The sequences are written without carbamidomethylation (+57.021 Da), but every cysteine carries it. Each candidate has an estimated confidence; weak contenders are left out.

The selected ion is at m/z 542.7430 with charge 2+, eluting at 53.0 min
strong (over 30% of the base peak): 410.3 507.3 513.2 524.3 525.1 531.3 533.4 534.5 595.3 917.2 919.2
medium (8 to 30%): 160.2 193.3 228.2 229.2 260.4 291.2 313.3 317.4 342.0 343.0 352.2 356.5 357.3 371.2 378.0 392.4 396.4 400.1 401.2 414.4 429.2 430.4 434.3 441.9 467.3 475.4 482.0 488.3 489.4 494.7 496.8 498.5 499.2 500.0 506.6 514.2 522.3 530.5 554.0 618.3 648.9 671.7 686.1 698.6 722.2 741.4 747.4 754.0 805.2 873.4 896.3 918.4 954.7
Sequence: GICSLSDWF 0.98
Calculated mass: 1083.4695 Da
Mass error: +1.8 ppm
Share of listed intensity explained: 27%
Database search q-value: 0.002
Taxon: Anaerotignum neopropionicum
Peptide ends: one end was not made by the enzyme
Order not shown by the fragments: G1-L5
Fragment ions: 352.2 (y2), 400.1 (b4-H2O), 467.3 (y3), 513.2 (b5-H2O), 514.2 (b5-H2O M+1), 531.3 (b5), 533.4 (precursor-H2O++), 554.0 (y4), 618.3 (b6), 896.3 (y7-H2O), 919.2 (b8)

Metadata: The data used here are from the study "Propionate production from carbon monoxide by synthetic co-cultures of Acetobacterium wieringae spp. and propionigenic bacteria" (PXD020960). Species listed for the study: Acetobacterium wieringae and Anaerotignum neopropionicum DSM 3847. Recorded for this sample: strain: Acetobacterium wieringae strain JM + Anaerotignum neopropionicum DSM 3847; material: cell pellet; treatment: carbon monoxide with 20 mM acetate; medium: basal medium with 1 mM formate, 0.1 g/L yeast extract, 20 mM acetate, CO/N2/CO2 (50:30:20) headspace; time: day 15; extract: SDS lysate, in-gel trypsin digest; fraction: gel slice 3. Proteolysis was carried out with trypsin. Peptides were fragmented with CID and the spectra were recorded on LTQ Orbitrap. MS2 resolution: low (0.5 m/z tolerance).